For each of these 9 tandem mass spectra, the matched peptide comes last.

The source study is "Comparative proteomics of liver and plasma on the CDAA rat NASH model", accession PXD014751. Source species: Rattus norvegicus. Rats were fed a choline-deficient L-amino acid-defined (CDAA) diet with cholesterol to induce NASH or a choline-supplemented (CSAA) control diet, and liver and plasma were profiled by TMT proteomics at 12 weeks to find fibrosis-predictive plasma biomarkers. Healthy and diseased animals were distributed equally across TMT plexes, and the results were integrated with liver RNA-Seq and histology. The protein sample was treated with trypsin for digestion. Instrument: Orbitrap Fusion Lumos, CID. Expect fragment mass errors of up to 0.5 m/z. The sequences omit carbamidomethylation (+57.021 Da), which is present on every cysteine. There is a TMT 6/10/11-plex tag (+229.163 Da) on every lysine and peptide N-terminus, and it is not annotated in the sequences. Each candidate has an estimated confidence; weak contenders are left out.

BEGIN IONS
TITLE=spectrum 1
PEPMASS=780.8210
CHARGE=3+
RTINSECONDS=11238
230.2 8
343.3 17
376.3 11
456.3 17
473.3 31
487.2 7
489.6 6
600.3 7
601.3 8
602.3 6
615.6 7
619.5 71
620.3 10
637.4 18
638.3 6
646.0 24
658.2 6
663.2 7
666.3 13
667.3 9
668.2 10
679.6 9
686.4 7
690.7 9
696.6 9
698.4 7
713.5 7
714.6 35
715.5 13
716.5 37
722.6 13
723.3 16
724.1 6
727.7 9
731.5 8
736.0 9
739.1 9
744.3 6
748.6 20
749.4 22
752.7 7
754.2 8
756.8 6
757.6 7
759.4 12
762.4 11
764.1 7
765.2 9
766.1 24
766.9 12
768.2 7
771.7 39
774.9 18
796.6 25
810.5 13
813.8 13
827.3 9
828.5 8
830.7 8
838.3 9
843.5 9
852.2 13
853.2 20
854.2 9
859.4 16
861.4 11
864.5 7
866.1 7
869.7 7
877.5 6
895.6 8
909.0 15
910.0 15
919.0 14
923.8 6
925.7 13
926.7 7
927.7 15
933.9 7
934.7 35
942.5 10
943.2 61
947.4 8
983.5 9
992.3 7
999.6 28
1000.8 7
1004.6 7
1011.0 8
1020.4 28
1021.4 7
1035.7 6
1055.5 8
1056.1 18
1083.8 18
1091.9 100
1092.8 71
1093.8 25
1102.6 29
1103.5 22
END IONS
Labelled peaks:
376.3  y1 +K
473.3  y2 +P
749.4  y4 +IY
864.5  y5 +D
668.2  y7++ +LK
716.5  y8++ +P
766.1  y9++ +V
830.7  y10++ +E
943.2  y13++ +PAG
999.6  y14++ +L
343.3  b1 +I
456.3  b2 +L
810.5  b6
739.1  b10++
796.6  b11++ +D
853.2  b12++ +I
934.7  b13++ +Y
731.5  y4-H2O
925.7  b13-H2O++
774.9  p-H2O+++
Likeliest peptide: ILPAGEVPLKDIYPK, 99%
Mass error: -1.1 ppm

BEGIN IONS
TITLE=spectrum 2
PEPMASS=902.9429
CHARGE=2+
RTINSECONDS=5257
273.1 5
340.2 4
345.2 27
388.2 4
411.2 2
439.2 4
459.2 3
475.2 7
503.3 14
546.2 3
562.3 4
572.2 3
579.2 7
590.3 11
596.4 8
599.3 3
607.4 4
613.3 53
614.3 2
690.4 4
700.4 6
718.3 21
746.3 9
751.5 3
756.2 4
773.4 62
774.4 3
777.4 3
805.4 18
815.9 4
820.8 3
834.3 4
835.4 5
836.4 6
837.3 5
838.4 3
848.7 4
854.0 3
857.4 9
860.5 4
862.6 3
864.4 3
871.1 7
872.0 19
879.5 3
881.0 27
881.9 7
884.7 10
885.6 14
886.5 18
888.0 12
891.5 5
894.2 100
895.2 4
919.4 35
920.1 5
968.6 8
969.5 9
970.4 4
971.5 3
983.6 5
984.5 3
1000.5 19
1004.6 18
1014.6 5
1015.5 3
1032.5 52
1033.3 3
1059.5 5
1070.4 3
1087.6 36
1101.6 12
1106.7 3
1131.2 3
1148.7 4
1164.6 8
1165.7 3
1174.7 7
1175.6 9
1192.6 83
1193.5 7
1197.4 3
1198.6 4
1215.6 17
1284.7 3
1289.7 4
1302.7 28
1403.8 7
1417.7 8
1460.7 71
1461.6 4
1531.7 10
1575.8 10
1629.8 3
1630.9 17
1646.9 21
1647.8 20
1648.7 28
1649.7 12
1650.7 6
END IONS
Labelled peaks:
388.2  y3 +NVR
613.3  y5 +PQ
773.4  y6 +C
886.5  y7 +I
1000.5  y8 +N
1087.6  y9 +S
1215.6  y10 +Q
1302.7  y11 +S
1403.8  y12 +T
1460.7  y13 +G
345.2  b1 +D
503.3  b3 +GT
590.3  b4 +S
718.3  b5 +Q
805.4  b6 +S
919.4  b7 +N
1032.5  b8 +I
1192.6  b9 +C
1289.7  b10 +P
1417.7  b11 +Q
1531.7  b12 +N
1630.9  b13 +V
596.4  y5-NH3
983.6  y8-NH3
1198.6  y10-NH3
1284.7  y11-H2O
572.2  b4-H2O
700.4  b5-H2O
1014.6  b8-H2O
1175.6  b9-NH3
475.2  a3
562.3  a4
690.4  a5
777.4  a6
891.5  a7
1004.6  a8
1164.6  a9
894.2  p-H2O++
614.3  y5 isotope
774.4  y6 isotope
984.5  y8-NH3 isotope
1193.5  b9 isotope
1461.6  y13 isotope
Likeliest peptide: DGTSQSNICPQNVR, 99%
Mass error: -1.3 ppm
Organism: Rattus norvegicus

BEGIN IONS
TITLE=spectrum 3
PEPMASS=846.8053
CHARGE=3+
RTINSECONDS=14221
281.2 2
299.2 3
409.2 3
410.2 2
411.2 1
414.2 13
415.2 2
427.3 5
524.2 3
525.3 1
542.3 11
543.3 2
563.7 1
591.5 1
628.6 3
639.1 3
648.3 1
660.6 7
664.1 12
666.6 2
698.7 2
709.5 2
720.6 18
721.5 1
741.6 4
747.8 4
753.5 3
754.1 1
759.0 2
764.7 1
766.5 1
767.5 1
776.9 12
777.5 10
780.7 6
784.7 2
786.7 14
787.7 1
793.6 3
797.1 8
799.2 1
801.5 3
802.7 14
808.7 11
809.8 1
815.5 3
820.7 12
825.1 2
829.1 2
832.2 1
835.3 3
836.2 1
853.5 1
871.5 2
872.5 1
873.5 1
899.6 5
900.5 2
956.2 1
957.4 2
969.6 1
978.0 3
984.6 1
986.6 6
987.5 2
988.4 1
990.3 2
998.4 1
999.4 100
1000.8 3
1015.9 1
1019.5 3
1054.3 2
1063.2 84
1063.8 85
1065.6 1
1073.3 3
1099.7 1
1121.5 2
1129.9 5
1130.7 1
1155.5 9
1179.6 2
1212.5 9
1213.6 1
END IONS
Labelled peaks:
414.2  y4
542.3  y5 +Q
899.6  y6 +K
986.6  y7 +S
801.5  b5
628.6  b9++
664.1  b10++ +A
720.6  b11++ +L
776.9  b12++ +L
820.7  b13++ +S
999.4  b14++ +K
1063.2  b15++ +Q
1155.5  b17++ +PS
1212.5  b18++ +N
299.2  y3-H2O
524.2  y5-H2O
415.2  y4 isotope
525.3  y5-H2O isotope
543.3  y5 isotope
900.5  y6 isotope
987.5  y7 isotope
Likeliest peptide: TIDIEPDIEALLSKQPSNP, 99%
Mass error: -2.1 ppm
Organism: Rattus norvegicus

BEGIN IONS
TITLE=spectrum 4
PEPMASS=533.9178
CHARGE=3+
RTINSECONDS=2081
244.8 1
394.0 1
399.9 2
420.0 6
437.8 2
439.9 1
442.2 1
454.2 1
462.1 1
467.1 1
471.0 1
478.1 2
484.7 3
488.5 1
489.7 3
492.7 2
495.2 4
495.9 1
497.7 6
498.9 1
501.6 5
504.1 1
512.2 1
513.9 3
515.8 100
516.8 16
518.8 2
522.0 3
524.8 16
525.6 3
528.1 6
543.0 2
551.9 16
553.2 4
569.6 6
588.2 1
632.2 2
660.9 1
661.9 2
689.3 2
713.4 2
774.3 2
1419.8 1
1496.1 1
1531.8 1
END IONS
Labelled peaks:
774.3  y6
484.7  y8++ +GH
553.2  y9++ +H
495.2  b2 +QH
632.2  b3 +H
713.4  b10++
478.1  b2-NH3
528.1  p-H2O+++
Likeliest peptide: QHHGHDESMHR, 90%
Mass error: -0.5 ppm
Organism: Rattus norvegicus

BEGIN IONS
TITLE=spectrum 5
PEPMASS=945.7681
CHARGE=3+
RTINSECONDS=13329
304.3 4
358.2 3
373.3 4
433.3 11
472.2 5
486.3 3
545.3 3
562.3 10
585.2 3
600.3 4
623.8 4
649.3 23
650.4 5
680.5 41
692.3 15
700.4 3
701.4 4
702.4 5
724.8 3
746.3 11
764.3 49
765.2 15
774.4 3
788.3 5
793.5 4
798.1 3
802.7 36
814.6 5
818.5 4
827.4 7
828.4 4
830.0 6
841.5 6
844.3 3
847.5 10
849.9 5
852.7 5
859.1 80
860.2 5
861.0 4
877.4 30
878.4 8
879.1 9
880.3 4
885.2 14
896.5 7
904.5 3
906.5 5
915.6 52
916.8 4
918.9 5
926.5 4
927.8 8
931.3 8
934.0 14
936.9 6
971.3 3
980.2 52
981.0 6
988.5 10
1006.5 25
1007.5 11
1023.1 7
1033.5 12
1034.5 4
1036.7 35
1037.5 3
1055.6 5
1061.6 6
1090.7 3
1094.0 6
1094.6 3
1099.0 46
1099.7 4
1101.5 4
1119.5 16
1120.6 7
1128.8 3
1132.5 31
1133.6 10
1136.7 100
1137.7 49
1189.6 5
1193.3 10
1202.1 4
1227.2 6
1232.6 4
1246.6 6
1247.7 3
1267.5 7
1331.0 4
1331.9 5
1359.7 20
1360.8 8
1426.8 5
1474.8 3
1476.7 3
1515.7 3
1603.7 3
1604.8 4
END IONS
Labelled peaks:
304.3  y2 +ER
433.3  y3 +E
562.3  y4 +E
649.3  y5 +S
764.3  y6 +D
877.4  y7 +L
1006.5  y8 +E
1119.5  y9 +L
1232.6  y10 +L
1476.7  y12 +DE
692.3  b4
904.5  b6 +PD
1033.5  b7 +E
1132.5  b8 +V
1246.6  b9 +N
1359.7  b10 +I
680.5  b10++
1474.8  b11 +D
1603.7  b12 +E
802.7  b12++
859.1  b13++ +L
915.6  b14++ +L
980.2  b15++ +E
1036.7  b16++ +L
1202.1  b19++ +DSE
746.3  y6-H2O
988.5  y8-H2O
1101.5  y9-H2O
1193.3  b19-H2O++
650.4  y5 isotope
765.2  y6 isotope
878.4  y7 isotope
1007.5  y8 isotope
1034.5  b7 isotope
1120.6  y9 isotope
1133.6  b8 isotope
1247.7  b9 isotope
1360.8  b10 isotope
1604.8  b12 isotope
Likeliest peptide: EADM[Oxidation]PDEVNIDELLELDSEEER, 99%
Mass error: -1.0 ppm
Organism: Rattus norvegicus

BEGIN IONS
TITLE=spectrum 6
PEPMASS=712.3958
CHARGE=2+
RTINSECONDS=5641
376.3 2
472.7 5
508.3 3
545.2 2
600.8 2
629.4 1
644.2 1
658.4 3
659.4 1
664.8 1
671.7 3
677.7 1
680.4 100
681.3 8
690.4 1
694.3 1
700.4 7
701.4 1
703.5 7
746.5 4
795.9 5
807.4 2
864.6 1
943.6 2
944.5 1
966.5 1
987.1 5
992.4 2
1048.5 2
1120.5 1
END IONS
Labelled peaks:
376.3  y1 +K
703.5  p-H2O++
Likeliest peptide: EVNEM[Oxidation]TVK, 90%
Mass error: -1.7 ppm

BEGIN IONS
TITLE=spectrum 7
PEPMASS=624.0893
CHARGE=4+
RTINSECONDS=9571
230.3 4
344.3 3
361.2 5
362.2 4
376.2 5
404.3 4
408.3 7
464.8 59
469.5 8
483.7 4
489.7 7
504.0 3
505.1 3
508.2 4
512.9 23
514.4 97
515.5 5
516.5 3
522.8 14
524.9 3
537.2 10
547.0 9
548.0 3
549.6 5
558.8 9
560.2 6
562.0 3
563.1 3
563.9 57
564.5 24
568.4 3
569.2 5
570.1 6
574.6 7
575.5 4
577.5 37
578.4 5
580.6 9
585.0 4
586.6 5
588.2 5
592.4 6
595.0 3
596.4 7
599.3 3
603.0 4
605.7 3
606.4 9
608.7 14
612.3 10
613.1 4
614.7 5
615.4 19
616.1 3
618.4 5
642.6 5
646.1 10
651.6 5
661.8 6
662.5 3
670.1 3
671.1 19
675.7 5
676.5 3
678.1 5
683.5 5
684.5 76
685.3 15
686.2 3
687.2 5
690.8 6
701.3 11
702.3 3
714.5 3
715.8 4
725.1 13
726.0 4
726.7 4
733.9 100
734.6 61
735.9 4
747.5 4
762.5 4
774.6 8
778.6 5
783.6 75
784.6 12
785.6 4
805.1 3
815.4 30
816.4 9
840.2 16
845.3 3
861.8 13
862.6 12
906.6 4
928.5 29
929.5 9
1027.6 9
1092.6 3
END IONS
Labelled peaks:
537.2  y4
469.5  y7++ +PFR
512.9  y8++ +S
577.5  y9++ +E
684.5  y11++ +LT
733.9  y12++ +V
783.6  y13++ +V
522.8  y13+++
687.2  b5
815.4  b6 +Q
928.5  b7 +L
464.8  b7++
514.4  b8++ +V
563.9  b9++ +V
671.1  b11++ +LT
840.2  y14++ or y6
1027.6  b8 or b17++
816.4  b6 isotope
929.5  b7 isotope
Likeliest peptide: GLDGDQLVVLTESPFRPHQR, 99%
Mass error: -2.3 ppm
Organism: Rattus norvegicus

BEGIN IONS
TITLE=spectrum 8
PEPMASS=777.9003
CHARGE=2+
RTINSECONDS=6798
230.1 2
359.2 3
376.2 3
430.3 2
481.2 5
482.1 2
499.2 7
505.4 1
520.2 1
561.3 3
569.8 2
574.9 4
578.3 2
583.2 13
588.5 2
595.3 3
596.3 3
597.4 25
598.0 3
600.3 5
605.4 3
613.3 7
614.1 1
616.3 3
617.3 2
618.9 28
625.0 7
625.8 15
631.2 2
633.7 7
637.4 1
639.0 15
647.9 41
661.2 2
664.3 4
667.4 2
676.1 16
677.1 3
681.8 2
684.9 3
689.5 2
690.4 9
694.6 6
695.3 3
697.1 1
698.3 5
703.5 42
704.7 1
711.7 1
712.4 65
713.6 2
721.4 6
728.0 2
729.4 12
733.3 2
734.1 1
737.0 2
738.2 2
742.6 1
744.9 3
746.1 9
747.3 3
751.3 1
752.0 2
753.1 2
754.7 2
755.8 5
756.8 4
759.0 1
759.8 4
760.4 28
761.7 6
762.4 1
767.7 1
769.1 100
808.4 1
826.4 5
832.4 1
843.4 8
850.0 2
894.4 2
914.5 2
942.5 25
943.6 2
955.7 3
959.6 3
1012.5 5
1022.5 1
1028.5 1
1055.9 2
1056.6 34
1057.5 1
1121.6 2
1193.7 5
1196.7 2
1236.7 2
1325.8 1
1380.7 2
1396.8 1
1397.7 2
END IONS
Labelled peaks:
499.2  y4
613.3  y5 +N
712.4  y6 +V
1196.7  y11
359.2  b1 +E
430.3  b2 +A
600.3  b4 +GI
729.4  b5 +E
843.4  b6 +N
942.5  b7 +V
1056.6  b8 +N
1193.7  b9 +H
597.4  b9++
647.9  b10++ +T
481.2  y4-H2O
595.3  y5-H2O
596.3  y5-NH3
695.3  y6-NH3
583.2  b4-NH3
639.0  b10-H2O++
703.5  b11-H2O++
914.5  a7
769.1  p-H2O++
482.1  y4-H2O isotope
614.1  y5 isotope
713.6  y6 isotope
943.6  b7 isotope
1057.5  b8 isotope
Likeliest peptide: EAGIENVNHTEL, 99%
Mass error: -1.8 ppm

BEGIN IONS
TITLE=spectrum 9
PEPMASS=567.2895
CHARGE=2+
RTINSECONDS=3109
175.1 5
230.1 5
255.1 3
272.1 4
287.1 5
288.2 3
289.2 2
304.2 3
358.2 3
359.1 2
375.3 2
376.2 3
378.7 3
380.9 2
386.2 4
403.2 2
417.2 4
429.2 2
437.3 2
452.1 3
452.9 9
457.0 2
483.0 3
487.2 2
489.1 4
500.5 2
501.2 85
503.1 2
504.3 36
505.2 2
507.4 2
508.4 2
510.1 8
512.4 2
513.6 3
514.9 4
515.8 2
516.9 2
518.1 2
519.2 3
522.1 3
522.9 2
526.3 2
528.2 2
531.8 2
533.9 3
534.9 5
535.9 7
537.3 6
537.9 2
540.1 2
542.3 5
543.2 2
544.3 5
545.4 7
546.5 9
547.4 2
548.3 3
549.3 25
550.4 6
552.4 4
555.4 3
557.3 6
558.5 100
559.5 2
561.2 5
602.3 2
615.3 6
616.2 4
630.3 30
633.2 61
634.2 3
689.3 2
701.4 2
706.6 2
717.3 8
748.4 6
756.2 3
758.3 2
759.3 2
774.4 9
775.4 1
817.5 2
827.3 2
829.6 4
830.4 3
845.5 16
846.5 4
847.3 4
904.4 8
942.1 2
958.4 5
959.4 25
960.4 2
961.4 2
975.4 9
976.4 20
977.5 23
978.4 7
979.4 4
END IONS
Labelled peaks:
175.1  y1 +R
417.2  y4 +GAN
504.3  y5 +S
633.2  y6 +E
748.4  y7 +D
287.1  b1 +G
386.2  b2 +V
501.2  b3 +D
630.3  b4 +E
717.3  b5 +S
774.4  b6 +G
845.5  b7 +A
959.4  b8 +N
272.1  y2-NH3
487.2  y5-NH3
615.3  y6-H2O
358.2  a2
558.5  p-H2O++
505.2  y5 isotope
634.2  y6 isotope
775.4  b6 isotope
846.5  b7 isotope
960.4  b8 isotope
Likeliest peptide: GVDESGANR, 99%
Mass error: -2.7 ppm
Organism: Rattus norvegicus